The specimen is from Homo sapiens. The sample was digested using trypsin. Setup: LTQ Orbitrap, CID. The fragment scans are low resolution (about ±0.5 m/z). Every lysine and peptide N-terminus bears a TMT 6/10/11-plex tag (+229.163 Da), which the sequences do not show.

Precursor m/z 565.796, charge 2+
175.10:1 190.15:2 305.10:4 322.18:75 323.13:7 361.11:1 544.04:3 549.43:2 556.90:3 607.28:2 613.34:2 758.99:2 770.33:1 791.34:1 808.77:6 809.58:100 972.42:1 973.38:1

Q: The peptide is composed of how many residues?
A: 7 residues long.

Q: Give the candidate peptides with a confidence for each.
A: MFVSDFR
Estimated confidence: 0.95

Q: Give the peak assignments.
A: 175.10 (y1), 305.10 (y2-NH3), 322.18 (y2), 556.90 (p-H2O(2+)), 607.28 (b3), 791.34 (b5-H2O), 809.58 (b5)

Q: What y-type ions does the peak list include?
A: y1 and y2.